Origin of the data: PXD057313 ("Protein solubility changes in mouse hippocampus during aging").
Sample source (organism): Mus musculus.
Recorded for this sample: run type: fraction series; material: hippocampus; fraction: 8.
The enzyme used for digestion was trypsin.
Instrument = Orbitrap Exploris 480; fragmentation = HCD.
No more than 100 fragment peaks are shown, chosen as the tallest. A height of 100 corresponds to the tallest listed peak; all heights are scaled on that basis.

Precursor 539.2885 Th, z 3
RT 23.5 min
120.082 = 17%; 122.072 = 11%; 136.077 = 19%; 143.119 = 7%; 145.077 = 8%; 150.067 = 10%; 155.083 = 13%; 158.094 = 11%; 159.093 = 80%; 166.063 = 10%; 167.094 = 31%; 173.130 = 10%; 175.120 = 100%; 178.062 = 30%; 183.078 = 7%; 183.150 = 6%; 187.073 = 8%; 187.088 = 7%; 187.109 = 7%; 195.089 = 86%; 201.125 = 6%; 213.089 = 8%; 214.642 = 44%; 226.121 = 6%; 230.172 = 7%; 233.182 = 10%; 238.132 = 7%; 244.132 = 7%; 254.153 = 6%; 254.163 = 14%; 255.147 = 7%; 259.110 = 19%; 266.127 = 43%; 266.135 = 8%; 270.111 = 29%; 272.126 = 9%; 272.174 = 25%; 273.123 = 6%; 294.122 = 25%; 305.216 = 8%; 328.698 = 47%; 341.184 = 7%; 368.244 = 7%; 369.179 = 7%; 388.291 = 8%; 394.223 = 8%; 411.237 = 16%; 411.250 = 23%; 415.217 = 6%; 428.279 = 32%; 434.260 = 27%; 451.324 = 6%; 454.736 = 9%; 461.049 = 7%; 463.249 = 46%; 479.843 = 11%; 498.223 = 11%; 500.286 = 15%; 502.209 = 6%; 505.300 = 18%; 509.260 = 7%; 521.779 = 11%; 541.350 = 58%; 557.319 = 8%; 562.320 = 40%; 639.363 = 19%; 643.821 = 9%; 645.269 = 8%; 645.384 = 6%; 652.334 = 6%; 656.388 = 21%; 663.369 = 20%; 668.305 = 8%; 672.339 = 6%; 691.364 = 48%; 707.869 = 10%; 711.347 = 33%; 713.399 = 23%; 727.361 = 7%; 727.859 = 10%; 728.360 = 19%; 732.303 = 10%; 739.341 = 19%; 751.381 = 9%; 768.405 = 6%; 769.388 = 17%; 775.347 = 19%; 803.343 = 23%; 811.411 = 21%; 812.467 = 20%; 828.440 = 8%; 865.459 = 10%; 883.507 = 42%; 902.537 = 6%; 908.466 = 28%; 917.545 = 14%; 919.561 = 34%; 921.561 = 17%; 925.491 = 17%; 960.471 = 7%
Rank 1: (+304.21)-EAGEPGDVEPRR
Estimated confidence: 0.99
Mods: a TMTpro tag on the N-terminus
Molecular formula: C61[13C]7H111N19[15N]2O24
Monoisotopic mass: 1614.8286 Da
Mass error: +9.3 ppm
Bond coverage: 9 of 11
Neutral mass: 1614.844 Da
Order taken from the database: G6-D7, P10-R11
Annotation: 158.09 y1-NH3+, 175.12 y1+, 214.64 y3++, 270.11 PGD internal, 272.13 GDV internal, 305.22 cleaved tag, 328.70 y5++, 369.18 PGDV internal, 411.25 y3-NH3+, 428.28 y3+, 434.26 b1+, 454.74 y8-NH3++, 463.25 y8++, 498.22 PGDVE internal, 505.30 b2+, 557.32 y4+, 562.32 b3+, 639.36 y5-NH3+, 656.39 y5+, 663.37 a4+, 691.36 b4+, 811.41 y7-NH3+, 828.44 y7+, 908.47 y8-NH3+, 925.49 y8+, 960.47 b7+